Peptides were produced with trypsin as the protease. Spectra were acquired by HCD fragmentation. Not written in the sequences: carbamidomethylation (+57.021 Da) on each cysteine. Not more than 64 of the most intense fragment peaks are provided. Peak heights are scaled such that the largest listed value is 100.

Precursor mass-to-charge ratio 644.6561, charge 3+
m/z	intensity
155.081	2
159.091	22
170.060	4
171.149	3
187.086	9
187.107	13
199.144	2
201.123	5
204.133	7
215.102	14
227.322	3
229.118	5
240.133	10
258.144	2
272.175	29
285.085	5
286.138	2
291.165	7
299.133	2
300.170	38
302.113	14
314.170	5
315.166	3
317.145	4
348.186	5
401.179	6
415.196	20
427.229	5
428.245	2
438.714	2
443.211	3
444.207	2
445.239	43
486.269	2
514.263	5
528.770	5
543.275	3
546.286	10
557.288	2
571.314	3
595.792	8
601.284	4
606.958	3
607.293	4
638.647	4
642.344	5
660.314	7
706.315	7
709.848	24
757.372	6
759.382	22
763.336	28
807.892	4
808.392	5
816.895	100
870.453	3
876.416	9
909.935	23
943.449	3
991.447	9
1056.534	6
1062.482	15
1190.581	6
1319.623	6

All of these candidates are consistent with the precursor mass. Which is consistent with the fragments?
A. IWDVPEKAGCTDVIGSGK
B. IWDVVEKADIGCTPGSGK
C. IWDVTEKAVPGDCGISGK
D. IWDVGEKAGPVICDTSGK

Option B: IWDVVEKADIGCTPGSGK. The matched b and y ions number 10 for A, 24 for B, 9 for C and 9 for D.

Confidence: 99%
Ion assignments:
- internal PG, 155.081
- immonium W, 159.091
- internal VV-CO, 171.149
- y(2)-NH3, 187.107
- internal VV, 199.144
- internal VE-CO, 201.123
- y(2), 204.133
- internal DV, 215.102
- internal VE, 229.118
- internal EK-H2O, 240.133
- internal EK, 258.144
- a(2), 272.175
- internal DIG, 286.138
- y(3), 291.165
- internal PGSG, 299.133
- b(2), 300.170
- internal WD, 302.113
- internal DVV, 314.170
- internal KAD, 315.166
- y(4), 348.186
- internal WDV, 401.179
- b(3), 415.196
- y(5)-H2O, 427.229
- y(9)(2+), 438.714
- internal DVVE, 443.211
- internal EKAD, 444.207
- y(5), 445.239
- a(4), 486.269
- b(4), 514.263
- b(9)(2+), 528.770
- y(6), 546.286
- y(12)(2+), 595.792
- y(17)(3+), 606.958
- y(17)(3+) iso1, 607.293
- precursor-H2O(3+), 638.647
- y(13)(2+), 660.314
- y(7), 706.315
- y(14)(2+), 709.848
- y(15)(2+), 759.382
- y(8), 763.336
- y(16)-H2O(2+), 807.892
- y(16)-H2O(2+) iso1, 808.392
- y(16)(2+), 816.895
- y(9), 876.416
- y(17)(2+), 909.935
- y(10), 991.447
- b(9), 1056.534
- y(11), 1062.482
- y(12), 1190.581
- y(13), 1319.623